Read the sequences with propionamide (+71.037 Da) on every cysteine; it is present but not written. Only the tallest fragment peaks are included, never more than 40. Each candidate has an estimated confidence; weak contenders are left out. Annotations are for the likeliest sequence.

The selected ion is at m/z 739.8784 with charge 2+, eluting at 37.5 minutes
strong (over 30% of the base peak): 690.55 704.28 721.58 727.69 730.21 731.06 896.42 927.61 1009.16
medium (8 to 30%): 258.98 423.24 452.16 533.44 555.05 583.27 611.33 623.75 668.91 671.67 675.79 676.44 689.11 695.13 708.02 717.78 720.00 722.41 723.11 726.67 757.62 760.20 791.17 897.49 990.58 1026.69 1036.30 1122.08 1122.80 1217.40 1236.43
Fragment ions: 533.44 is y5, 896.42 is y8 +DM[+15.9949]T, 1009.16 is y9 +I, 1122.80 is y10 +L, 611.33 is y11++ +V, 583.27 is b6, 452.16 is b5-H2O, 731.06 is parent-H2O++, 897.49 is y8 isotope
Putative peptide: EGAVLIDM[+15.9949]TTTSPK (strong)
Mods: oxidation on M8
Chemical formula: C62H107N15O24S
Theoretical neutral mass: 1477.7334 Da
Mass error: +6.0 ppm
Explained intensity: 26%
Bond coverage: 5 of 13
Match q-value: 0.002
Source protein: NAD(P)-dependent oxidoreductase (CPZ25_018755, A0A4V1GMH1)
Protein positions: 86-99
Protein's organism: Eubacterium maltosivorans
Stretches of unproven order: E1-A3, D7-T9, T10-K14

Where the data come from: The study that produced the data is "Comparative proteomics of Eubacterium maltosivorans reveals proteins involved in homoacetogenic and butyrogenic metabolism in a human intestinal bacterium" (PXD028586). Sample: Eubacterium maltosivorans. Sample conditions: material: cells; time: late exponential phase. The enzyme used for digestion was trypsin. Instrument: LTQ Orbitrap, CID. Expect fragment mass errors of up to 0.5 m/z.